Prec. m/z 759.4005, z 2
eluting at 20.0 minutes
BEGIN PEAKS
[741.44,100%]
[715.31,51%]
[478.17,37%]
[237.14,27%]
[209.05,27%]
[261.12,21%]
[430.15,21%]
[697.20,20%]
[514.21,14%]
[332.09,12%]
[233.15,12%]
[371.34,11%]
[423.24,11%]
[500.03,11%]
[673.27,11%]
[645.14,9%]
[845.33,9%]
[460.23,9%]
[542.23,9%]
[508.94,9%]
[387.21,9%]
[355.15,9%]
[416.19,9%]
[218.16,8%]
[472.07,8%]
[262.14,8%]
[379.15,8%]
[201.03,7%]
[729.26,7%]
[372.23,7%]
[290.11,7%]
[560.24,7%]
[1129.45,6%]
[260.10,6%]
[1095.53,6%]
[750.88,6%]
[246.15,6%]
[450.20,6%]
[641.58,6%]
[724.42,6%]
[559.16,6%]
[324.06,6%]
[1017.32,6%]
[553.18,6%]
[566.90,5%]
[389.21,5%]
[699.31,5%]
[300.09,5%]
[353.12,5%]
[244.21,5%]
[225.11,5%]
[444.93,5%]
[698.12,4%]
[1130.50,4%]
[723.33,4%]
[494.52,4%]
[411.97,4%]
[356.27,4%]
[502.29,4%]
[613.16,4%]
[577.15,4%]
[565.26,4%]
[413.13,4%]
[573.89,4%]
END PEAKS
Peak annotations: 261.12 is y2 +NK; 389.21 is y3 +Q; 502.29 is y4 +I; 845.33 is y7 +NTQ; 1095.53 is y9 +HI; 237.14 is b2 +HV; 560.24 is b5 +ADH; 673.27 is b6 +I; 508.94 is b9^2 +NTQ; 1129.45 is b10 +I; 290.11 is b3-18; 542.23 is b5-18; 209.05 is a2; 423.24 is b4 or y7^2; 1130.50 is b10+i
Putative peptide: HVADHINTQIQNK (0.90)
Chemical formula: C64H104N22O21 | Theoretical neutral mass: 1516.7746 Da | Protein: Sporulation kinase C (kinC, P39764) | Location: 132-144 | Residues the ladder does not order: H1-V2, A3-D4, N7-Q9, N12-K13

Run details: Material from Bacillus subtilis subsp. subtilis NCIB 3610 = ATCC 6051 = DSM 10 was analysed. The sample: strain: NCIB 3610; material: pellicle biofilm cells; time: 28 h. The proteins had been digested by trypsin. The technique used to fragment the peptides was HCD. Fragment tolerance: 0.5 m/z.